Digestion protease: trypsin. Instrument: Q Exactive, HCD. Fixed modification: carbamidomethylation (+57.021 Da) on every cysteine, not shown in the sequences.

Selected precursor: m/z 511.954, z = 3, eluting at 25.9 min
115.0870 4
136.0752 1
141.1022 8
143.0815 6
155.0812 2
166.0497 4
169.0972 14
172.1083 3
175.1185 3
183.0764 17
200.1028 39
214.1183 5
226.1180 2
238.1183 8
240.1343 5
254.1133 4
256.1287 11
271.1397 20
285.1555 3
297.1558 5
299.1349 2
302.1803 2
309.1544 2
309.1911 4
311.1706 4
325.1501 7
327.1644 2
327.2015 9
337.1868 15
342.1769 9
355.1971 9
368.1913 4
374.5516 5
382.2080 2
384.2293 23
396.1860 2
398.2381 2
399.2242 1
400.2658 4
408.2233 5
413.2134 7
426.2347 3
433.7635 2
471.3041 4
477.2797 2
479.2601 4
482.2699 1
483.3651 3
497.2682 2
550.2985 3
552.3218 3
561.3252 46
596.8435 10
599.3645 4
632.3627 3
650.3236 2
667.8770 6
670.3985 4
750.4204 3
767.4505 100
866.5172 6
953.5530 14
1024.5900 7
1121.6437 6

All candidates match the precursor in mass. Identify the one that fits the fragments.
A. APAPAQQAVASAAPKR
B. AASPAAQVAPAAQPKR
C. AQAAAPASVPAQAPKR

Pick C, AQAAAPASVPAQAPKR.

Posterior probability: 99%
Peak labels:
- AA-28 internal, 115.0870
- AP-28 internal, 141.1022
- AA internal, 143.0815
- AP internal, 169.0972
- a2, 172.1083
- y1, 175.1185
- b2-17, 183.0764
- b2, 200.1028
- AAA internal, 214.1183
- PAS-18 internal, 238.1183
- AAP internal, 240.1343
- b3-17, 254.1133
- PAS internal, 256.1287
- b3, 271.1397
- PAQ internal, 297.1558
- AAAP internal, 311.1706
- b4-17, 325.1501
- APAS internal, 327.1644
- b4, 342.1769
- PASV internal, 355.1971
- PAQA internal, 368.1913
- y7^2+, 384.2293
- b5-17, 396.1860
- y3, 400.2658
- b5, 413.2134
- y8^2+, 433.7635
- y4, 471.3041
- y9^2+, 477.2797
- y11-18^2+, 552.3218
- y11^2+, 561.3252
- y12^2+, 596.8435
- y5, 599.3645
- y13^2+, 632.3627
- b8-18, 650.3236
- y14^2+, 667.8770
- y6, 670.3985
- y7-17, 750.4204
- y7, 767.4505
- y8, 866.5172
- y9, 953.5530
- y10, 1024.5900
- y11, 1121.6437